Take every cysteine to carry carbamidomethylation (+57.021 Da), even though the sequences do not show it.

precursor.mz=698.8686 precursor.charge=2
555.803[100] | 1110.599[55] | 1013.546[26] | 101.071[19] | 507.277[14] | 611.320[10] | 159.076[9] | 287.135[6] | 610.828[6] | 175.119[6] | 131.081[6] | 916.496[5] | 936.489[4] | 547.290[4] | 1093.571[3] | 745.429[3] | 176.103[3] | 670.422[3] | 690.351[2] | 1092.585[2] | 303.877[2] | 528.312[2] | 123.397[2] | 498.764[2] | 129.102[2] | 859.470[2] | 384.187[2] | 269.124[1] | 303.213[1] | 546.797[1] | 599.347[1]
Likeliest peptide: SAQPPGNSQNIKR
Conf.: firm
Mods: none
Share of listed intensity explained: 94%
Bond coverage: 8 of 12
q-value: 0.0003
Protein match: Transforming acidic coiled-coil-containing protein 2 (TACC2, O95359)
Residues: 21-33
Precursor neutral mass: 1395.723 Da
What each peak is:
  555.803 y(10)(2+)
  1110.599 y(10)
  1013.546 y(9)
  101.071 imm. Q
  507.277 y(9)(2+)
  611.320 y(11)-17(2+)
  159.076 b(2)
  287.135 b(3)
  610.828 y(11)-18(2+)
  175.119 y(1)
  131.081 a(2)
  916.496 y(8)
  547.290 y(10)-17(2+)
  1093.571 y(10)-17
  745.429 y(6)
  690.351 precursor-17(2+)
  1092.585 y(10)-18
  498.764 y(9)-17(2+)
  859.470 y(7)
  384.187 b(4)
  269.124 b(3)-18
  303.213 y(2)
  546.797 y(10)-18(2+)

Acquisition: Organism(s): Homo sapiens. Conditions of this sample: material: right atrium biopsy; clinical group: mitral valve regurgitation; fraction: 1. Enzyme: trypsin. Instrument used: Q Exactive. Fragmentation used: HCD.